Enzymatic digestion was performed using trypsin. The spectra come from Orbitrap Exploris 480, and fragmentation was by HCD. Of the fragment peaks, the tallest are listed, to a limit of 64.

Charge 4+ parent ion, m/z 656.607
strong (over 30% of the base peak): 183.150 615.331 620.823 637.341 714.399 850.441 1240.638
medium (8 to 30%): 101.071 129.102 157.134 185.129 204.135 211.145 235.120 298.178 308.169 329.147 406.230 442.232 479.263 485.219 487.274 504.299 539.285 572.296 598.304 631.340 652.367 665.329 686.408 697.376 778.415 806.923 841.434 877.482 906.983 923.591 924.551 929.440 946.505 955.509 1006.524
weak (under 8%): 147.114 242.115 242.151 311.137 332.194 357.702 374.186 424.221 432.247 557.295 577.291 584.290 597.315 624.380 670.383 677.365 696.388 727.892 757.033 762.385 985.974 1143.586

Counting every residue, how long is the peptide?
Residue count: 25.

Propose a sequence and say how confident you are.
KNMIQVPLSGTTIPHEVIGEFGAGK
Confidence in the match: 0.99

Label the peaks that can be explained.
y1 147.114, y2 204.135, y4 332.194, y5 479.263, y7 665.329, y8 778.415, y9 877.482, y10 1006.524, y11 1143.586, y11²⁺ 572.296, y12 1240.638, y12²⁺ 620.823, y13²⁺ 677.365, y14²⁺ 727.892, y16²⁺ 806.923, y17²⁺ 850.441, y18²⁺ 906.983, y19²⁺ 955.509, y19³⁺ 637.341, b3 374.186, b4 487.274, b5 615.331, b5²⁺ 308.169, b6 714.399, b6²⁺ 357.702, b7²⁺ 406.230, y1-H2O 129.102, y17-H2O²⁺ 841.434, y19-H2O²⁺ 946.505, b5-H2O 597.315, b5-NH3 598.304, b6-H2O 696.388, b6-NH3 697.376, a6 686.408, PL-CO internal 183.150, PL internal 211.145, PH internal 235.120, IQ internal 242.151, PLS internal 298.178, PLSGTT internal 557.295, imm. Q 101.071

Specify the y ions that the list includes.
y1, y2, y4, y5, y7, y8, y9, y10, y11, y12, y13, y14, y16, y17, y18 and y19.